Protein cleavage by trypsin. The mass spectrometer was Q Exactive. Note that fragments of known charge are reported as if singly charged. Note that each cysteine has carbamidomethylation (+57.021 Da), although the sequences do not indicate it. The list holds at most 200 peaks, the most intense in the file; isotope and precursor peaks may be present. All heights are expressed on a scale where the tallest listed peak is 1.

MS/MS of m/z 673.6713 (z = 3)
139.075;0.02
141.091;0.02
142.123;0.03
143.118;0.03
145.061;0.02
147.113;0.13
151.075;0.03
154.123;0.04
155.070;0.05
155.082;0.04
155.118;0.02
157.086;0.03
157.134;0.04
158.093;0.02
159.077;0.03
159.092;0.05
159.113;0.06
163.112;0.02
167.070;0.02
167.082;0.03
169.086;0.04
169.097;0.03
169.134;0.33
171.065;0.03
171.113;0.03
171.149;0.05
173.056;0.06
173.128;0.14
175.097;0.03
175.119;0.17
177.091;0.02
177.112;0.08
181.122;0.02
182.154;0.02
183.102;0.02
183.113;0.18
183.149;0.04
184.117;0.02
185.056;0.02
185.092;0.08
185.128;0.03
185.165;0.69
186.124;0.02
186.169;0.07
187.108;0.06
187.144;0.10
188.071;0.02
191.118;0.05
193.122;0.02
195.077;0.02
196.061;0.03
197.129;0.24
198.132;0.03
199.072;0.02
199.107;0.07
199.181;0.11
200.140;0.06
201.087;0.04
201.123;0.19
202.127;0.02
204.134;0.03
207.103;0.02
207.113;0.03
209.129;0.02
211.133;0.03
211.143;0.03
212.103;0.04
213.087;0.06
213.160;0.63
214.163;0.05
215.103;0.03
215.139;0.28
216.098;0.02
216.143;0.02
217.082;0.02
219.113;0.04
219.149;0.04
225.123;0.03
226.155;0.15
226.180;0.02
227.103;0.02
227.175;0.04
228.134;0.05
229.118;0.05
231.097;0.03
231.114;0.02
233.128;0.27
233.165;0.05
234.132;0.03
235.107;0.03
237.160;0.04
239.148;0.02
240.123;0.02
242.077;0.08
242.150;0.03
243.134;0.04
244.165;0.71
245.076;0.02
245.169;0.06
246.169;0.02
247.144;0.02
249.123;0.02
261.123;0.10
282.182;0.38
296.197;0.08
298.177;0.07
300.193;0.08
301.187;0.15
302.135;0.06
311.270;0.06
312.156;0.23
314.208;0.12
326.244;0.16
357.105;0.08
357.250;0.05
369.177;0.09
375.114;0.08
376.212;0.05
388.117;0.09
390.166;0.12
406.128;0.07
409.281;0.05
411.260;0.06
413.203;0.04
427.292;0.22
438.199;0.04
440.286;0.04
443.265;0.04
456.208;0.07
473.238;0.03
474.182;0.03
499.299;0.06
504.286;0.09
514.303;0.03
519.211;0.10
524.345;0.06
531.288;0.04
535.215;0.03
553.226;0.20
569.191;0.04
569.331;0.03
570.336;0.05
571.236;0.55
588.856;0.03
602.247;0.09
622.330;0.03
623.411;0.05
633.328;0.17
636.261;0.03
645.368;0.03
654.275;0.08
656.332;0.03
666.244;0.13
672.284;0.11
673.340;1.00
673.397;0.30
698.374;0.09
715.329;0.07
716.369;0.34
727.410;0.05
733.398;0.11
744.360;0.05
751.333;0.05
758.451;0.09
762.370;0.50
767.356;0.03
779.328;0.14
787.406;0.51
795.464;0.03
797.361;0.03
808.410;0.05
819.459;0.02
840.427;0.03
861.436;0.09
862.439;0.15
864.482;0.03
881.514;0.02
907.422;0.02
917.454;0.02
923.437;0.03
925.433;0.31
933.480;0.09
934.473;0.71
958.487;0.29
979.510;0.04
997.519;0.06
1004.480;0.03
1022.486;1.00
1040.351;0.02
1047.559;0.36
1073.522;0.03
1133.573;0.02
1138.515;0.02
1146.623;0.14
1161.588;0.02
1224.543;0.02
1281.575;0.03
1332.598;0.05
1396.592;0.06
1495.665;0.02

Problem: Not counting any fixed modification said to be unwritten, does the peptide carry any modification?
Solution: Yes, list oxidation on M15.

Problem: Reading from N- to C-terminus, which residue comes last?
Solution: K, lysine.

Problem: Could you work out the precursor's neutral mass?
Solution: The m/z less the proton mass (1.00728), all multiplied by 3, is 2017.992 Da.

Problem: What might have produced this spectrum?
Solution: LVITPVDGSDPYEEM(ox)IPK
Probability: 99%

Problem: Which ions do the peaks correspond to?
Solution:
y1: 147.113
y2: 244.165
y3: 357.250
y4: 504.286
y5: 633.328
y6: 762.370
y7: 925.433
y8: 1022.486
y10: 1224.543
y11: 1281.575
y12: 1396.592
y13: 1495.665
b2: 213.160
b3: 326.244
b4: 427.292
b5: 524.345
b6: 623.411
b8: 795.464
b10: 997.519
y2-H2O: 226.155
y4-CH4SO: 440.286
y5-CH4SO: 569.331
y6-CH4SO: 698.374
y6-H2O: 744.360
y7-CH4SO: 861.436
y7-H2O: 907.422
y8-CH4SO: 958.487
y8-H2O: 1004.480
y12-CH4SO: 1332.598
b4-H2O: 409.281
b9-H2O: 864.482
b10-H2O: 979.510
a2: 185.165
int(VIT-H2O): 296.197
int(TPV): 298.177
int(PVD): 312.156
int(VIT): 314.208
int(PVDG): 369.177
int(DGSD): 375.114
int(EEM(ox)-H2O): 388.117
int(PYE): 390.166
int(EEM(ox)): 406.128
int(VITP): 411.260
int(TPVD): 413.203
int(PVDGS): 456.208
int(PYEE): 519.211
int(YEEM(ox)): 569.191
int(PVDGSD): 571.236
int(PYEEM(ox)): 666.244
int(PYEEM(ox)I): 779.328
a2 13C: 186.169
b2 13C: 214.163
y2 13C: 245.169